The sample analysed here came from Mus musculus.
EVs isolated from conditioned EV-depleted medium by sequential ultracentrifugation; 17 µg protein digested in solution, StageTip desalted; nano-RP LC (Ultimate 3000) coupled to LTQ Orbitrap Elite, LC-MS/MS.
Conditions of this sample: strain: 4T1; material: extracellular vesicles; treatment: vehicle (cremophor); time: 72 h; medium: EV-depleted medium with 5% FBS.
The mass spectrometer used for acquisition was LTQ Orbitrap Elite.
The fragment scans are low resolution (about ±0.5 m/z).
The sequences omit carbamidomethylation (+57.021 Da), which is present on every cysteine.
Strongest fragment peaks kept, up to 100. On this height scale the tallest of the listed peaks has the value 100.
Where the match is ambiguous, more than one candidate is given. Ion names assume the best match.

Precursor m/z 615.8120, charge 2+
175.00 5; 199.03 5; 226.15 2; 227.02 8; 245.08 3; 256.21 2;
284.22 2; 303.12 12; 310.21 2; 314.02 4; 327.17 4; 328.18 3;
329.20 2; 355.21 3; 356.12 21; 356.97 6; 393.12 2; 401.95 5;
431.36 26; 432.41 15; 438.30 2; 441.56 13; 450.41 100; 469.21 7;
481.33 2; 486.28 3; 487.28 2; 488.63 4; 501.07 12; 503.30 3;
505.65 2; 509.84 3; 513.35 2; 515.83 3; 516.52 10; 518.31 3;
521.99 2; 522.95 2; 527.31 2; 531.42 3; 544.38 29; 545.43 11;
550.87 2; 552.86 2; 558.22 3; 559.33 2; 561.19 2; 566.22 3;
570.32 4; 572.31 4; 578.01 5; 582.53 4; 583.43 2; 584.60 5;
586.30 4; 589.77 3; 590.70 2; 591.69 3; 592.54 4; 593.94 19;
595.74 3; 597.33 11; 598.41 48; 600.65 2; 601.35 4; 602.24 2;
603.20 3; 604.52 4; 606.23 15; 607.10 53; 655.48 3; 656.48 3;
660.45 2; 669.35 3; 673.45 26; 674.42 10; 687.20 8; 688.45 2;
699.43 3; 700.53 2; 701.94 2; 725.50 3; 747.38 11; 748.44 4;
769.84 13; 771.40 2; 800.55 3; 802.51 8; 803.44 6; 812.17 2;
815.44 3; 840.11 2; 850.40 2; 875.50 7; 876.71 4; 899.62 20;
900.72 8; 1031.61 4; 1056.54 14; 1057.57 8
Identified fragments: y2 at 303.12; b3-H2O at 314.02; y3 at 431.36; y7^2+ at 450.41; y8^2+ at 501.07; y4 at 544.38; y4 isotope at 545.43; b5 at 558.22; precursor-H2O^2+ at 607.10; y5-H2O at 655.48; y5 at 673.45; y5 isotope at 674.42; b6 at 687.20; y6 at 802.51; y7 at 899.62; y7 isotope at 900.72; b9 at 1056.54; b9 isotope at 1057.57
Best hit: (-17.03)-CSTPEEIKKR
Match probability: 99%
Alternative assignments: none
Modified residues: ammonia loss on the N-terminus | Molecular formula: C51H87N15O18S | Calculated mass: 1229.6074 Da | Error: +1.6 ppm | Matched intensity: 47% | Cleavages seen: 8 of 9 | Protein's organism: Mus musculus